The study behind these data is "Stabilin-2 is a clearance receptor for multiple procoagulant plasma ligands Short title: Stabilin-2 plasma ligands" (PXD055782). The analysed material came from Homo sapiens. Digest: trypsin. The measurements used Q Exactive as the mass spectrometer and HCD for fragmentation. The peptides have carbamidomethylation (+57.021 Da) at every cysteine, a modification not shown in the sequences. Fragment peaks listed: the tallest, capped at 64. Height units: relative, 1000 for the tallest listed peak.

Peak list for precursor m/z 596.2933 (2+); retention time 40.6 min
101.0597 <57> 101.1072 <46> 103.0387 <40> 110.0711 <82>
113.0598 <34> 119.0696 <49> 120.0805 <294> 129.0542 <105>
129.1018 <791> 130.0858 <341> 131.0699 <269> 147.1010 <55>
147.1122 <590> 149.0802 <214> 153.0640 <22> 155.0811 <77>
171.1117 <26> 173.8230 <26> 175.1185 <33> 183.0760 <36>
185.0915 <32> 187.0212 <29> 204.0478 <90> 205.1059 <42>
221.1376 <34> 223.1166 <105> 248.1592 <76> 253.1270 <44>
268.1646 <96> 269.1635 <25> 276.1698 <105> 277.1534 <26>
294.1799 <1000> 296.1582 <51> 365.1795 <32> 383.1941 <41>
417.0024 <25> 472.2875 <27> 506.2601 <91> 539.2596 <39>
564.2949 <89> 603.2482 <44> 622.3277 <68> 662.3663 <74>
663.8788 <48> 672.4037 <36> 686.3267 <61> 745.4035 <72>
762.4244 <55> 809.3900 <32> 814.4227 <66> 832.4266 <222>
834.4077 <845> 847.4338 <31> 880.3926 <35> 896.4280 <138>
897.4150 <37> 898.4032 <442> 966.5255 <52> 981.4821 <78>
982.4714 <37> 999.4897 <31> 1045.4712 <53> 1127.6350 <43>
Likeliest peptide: (pyro)-QAISM(ox)RPDFK, 0.99
Formula: C52H82N14O16S | Monoisotopic mass: 1190.5754 Da | Precursor error: -2.8 ppm | Explained intensity: 73% | Bonds covered: 7 of 9 | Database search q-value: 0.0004 | Species: Homo sapiens
Annotation:
101.0597 <57> [unknown] 101.1072 <46> [Imm-K] 103.0387 <40> [unknown] 110.0711 <82> [unknown]
113.0598 <34> [unknown] 119.0696 <49> [unknown] 120.0805 <294> [Imm-F] 129.0542 <105> [unknown]
129.1018 <791> [y1-H2O] 130.0858 <341> [y1-NH3] 131.0699 <269> [unknown] 147.1010 <55> [unknown]
147.1122 <590> [y1] 149.0802 <214> [unknown] 153.0640 <22> [unknown] 155.0811 <77> [a2]
171.1117 <26> [unknown] 173.8230 <26> [unknown] 175.1185 <33> [unknown] 183.0760 <36> [b2]
185.0915 <32> [unknown] 187.0212 <29> [unknown] 204.0478 <90> [unknown] 205.1059 <42> [unknown]
221.1376 <34> [unknown] 223.1166 <105> [unknown] 248.1592 <76> [unknown] 253.1270 <44> [unknown]
268.1646 <96> [a3] 269.1635 <25> [unknown] 276.1698 <105> [y2-H2O] 277.1534 <26> [y2-NH3]
294.1799 <1000> [y2] 296.1582 <51> [b3] 365.1795 <32> [b4-H2O] 383.1941 <41> [b4]
417.0024 <25> [unknown] 472.2875 <27> [unknown] 506.2601 <91> [y4] 539.2596 <39> [unknown]
564.2949 <89> [prec-CH4SO 2+] 603.2482 <44> [unknown] 622.3277 <68> [b6-CH4SO] 662.3663 <74> [y5]
663.8788 <48> [unknown] 672.4037 <36> [unknown] 686.3267 <61> [b6] 745.4035 <72> [unknown]
762.4244 <55> [unknown] 809.3900 <32> [y6] 814.4227 <66> [unknown] 832.4266 <222> [y7-CH4SO]
834.4077 <845> [b8-CH4SO] 847.4338 <31> [unknown] 880.3926 <35> [b8-H2O] 896.4280 <138> [y7]
897.4150 <37> [unknown] 898.4032 <442> [b8] 966.5255 <52> [unknown] 981.4821 <78> [b9-CH4SO]
982.4714 <37> [unknown] 999.4897 <31> [unknown] 1045.4712 <53> [b9] 1127.6350 <43> [unknown]